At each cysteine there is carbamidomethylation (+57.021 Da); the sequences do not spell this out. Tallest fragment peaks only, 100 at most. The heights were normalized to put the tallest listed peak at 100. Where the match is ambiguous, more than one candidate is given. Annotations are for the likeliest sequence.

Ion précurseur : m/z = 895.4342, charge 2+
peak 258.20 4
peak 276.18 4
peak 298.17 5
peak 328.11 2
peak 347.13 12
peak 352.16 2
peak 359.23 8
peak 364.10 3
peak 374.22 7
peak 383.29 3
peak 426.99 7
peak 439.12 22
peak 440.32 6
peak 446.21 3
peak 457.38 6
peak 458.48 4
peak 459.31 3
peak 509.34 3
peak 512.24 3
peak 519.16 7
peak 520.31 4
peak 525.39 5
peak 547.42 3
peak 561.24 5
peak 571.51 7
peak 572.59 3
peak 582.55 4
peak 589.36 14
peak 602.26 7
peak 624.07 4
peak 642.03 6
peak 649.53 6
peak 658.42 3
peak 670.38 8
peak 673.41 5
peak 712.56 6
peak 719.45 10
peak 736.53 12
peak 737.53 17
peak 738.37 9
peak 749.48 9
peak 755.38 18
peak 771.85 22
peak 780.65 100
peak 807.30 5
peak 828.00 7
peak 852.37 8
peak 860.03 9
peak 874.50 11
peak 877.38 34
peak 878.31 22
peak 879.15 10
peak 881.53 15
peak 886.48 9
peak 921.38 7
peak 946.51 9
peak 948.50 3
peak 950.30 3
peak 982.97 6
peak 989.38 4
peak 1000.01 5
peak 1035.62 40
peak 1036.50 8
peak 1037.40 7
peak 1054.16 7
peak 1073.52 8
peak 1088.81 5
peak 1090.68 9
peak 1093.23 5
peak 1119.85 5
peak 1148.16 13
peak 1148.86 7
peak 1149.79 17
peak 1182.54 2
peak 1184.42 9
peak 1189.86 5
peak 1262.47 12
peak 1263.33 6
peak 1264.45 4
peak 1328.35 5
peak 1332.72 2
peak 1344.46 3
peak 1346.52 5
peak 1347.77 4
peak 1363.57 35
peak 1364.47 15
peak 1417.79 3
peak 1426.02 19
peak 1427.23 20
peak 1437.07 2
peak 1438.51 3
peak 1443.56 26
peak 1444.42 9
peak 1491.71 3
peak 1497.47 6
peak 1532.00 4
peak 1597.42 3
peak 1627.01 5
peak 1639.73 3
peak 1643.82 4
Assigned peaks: y2 = 276.18, b3 = 328.11, y3 = 347.13, b4 = 426.99, y4 = 446.21, y5 = 589.36, b6-H2O = 624.07, y6-NH3 = 719.45, y6 = 736.53, b7 = 755.38, y14^2+ = 780.65, y7 = 807.30, b8-NH3 = 852.37, p-H2O^2+ = 886.48, y8 = 921.38, y9 = 1035.62, b11-NH3 = 1184.42, y11 = 1262.47, y11 isotope = 1263.33, b12 = 1344.46, y12-NH3 = 1346.52, y12 = 1363.57, y12 isotope = 1364.47, b13 = 1443.56, b13 isotope = 1444.42, b15 = 1643.82
Call: DDPVTNLNNAFE[+14.0157]VAEK
Conf.: fairly confident, 90%
Chemical formula: C77H120N20O29
Calculated monoisotopic mass: 1788.8530 Da
Error: +0.5 ppm
Share of listed intensity explained: 41%
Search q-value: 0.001
Organism: Homo sapiens
Precursor neutral mass: 1788.854 Da

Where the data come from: Taxonomy: Homo sapiens. Experimental condition: strain: MCF-7; material: cells; extract: immunoprecipitate, in-gel trypsin digest. Proteins were digested with trypsin. Fragments were measured at unit resolution, so match them within 0.5 m/z.